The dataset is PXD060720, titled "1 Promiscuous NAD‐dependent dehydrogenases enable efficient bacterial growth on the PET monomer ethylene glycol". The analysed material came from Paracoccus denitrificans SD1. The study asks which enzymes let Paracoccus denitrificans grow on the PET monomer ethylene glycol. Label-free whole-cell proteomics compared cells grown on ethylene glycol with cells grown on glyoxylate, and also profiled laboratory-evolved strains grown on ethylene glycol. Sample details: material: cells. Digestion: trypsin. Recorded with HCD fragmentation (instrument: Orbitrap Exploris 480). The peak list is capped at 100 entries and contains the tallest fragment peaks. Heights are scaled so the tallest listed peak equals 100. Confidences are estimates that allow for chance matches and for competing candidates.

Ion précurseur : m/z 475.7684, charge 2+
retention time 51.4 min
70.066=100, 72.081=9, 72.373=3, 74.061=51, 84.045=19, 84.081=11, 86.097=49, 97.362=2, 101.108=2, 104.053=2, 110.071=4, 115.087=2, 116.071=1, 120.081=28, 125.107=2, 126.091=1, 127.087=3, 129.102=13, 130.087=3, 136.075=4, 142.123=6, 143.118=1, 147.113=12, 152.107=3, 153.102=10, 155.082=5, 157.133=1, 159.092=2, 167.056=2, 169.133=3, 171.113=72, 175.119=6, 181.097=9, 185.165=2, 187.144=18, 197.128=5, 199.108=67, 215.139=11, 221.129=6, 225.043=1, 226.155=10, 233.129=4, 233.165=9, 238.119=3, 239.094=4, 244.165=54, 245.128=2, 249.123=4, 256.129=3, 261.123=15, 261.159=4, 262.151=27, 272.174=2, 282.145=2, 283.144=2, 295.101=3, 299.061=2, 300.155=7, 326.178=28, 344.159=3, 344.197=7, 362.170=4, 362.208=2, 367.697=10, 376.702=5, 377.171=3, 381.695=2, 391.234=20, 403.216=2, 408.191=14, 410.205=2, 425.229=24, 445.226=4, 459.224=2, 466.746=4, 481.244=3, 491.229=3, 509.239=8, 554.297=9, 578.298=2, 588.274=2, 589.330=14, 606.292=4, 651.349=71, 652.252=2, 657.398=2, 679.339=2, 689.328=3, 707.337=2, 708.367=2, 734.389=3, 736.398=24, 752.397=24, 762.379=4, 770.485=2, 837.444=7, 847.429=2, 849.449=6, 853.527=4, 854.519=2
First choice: LTFIVDSR, probability 99%
Elemental formula: C43H71N11O13 | Monoisotopic mass: 949.5233 Da | Explained intensity: 25% | From protein: Peptidase inhibitor I78 family protein (Pden_1307, A1B1L8)
Explained peaks: 175.119 = y1 +R | 262.151 = y2 +S | 589.330 = y5 +IVD | 736.398 = y6 +F | 837.444 = y7 +T | 215.139 = b2 +LT | 362.208 = b3 +F | 459.224 = y4-17 | 197.128 = b2-18 | 344.197 = b3-18 | 187.144 = a2 | 72.081 = immonium V | 74.061 = immonium T | 86.097 = immonium L/I | 120.081 = immonium F